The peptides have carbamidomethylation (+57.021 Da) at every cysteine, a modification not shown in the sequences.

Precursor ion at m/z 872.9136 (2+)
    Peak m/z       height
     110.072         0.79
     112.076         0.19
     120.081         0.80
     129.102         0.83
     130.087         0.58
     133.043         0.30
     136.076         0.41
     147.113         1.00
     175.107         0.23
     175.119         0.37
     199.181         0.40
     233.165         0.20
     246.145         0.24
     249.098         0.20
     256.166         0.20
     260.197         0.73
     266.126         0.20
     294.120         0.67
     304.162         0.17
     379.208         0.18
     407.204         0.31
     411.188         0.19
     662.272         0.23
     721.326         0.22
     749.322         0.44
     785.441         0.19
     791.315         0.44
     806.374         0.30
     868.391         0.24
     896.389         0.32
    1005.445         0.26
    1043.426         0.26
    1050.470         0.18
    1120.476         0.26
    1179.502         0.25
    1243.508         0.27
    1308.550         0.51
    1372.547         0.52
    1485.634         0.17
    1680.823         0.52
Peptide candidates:
1. (pyro)-QLADSNHFM(ox)AEEILK: 99%
Mods: cyclisation to pyroglutamate on the N-terminus and oxidation on M9; Chemical formula: C76H117N19O26S; Calculated mass: 1743.8138 Da; Error: -0.7 ppm; Share of listed intensity explained: 58%; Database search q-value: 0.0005; Precursor neutral mass: 1743.813 Da
Assigned peaks: 110.072 [imm H], 120.081 [imm F], 129.102 [y1-H2O], 130.087 [y1-NH3], 147.113 [y1], 260.197 [y2], 411.188 [b4], 721.326 [a7], 749.322 [b7], 785.441 [y7-CH4SO], 868.391 [a8], 896.389 [b8], 1043.426 [b9], 1050.470 [b10-CH4SO], 1179.502 [b11-CH4SO], 1243.508 [b11], 1308.550 [b12-CH4SO], 1372.547 [b12], 1485.634 [b13]

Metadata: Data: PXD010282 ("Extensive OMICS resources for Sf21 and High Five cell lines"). Species listed for the study: Spodoptera frugiperda and Trichoplusia ni. Sample details: strain: Sf21; material: cells; extract: tryptic peptides, high pH reversed-phase prefractionated; method: MaxQuant Andromeda peak list, HCD FTMS. Proteolysis was carried out with trypsin. Note that fragments of known charge are reported as if singly charged.